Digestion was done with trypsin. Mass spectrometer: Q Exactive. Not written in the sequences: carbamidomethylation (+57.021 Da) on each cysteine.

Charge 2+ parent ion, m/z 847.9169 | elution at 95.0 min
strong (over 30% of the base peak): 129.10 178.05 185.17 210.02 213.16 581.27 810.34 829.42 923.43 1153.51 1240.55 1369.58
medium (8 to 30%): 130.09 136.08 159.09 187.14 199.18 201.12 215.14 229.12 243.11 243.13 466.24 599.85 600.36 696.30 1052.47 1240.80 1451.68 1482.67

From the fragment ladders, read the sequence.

The precursor at m/z 847.9169, charge 2+, has a neutral mass of 1693.819 Da.

Beginning at water plus a proton (19.018), read the y ions from the C-terminus:
y 466.24: +447.22 = an unassigned stretch
y 581.27: +115.03 = D
y 696.30: +115.03 = D
y 810.34: +114.04 = N
y 923.43: +113.09 = L/I
y 1052.47: +129.04 = E
y 1153.51: +101.04 = T
y 1240.55: +87.04 = S
y 1369.58: +129.03 = E
y 1482.67: +113.09 = L/I
Gap between the last y ion and the whole peptide (MH+): 212.16 = a gap consistent with L/I + V

From these steps alone: <gap 212.16>LESTELNDD<gap 447.22>. L = Leu or Ile.

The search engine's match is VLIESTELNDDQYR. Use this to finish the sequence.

- VL: calculated 212.152, observed 212.16
- QYR: calculated 447.223, observed 447.22
Whole peptide: calculated 1693.816 Da, measured 1693.819.

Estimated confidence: near certain, 99%
Peak labels: Y immonium at 136.08, a2 at 185.17, b2 at 213.16, IE-CO internal at 215.14, IE internal at 243.13, y3 at 466.24, y4 at 581.27, y5 at 696.30, y6 at 810.34, y7 at 923.43, y8 at 1052.47, y9 at 1153.51, y10 at 1240.55, y11 at 1369.58, y12 at 1482.67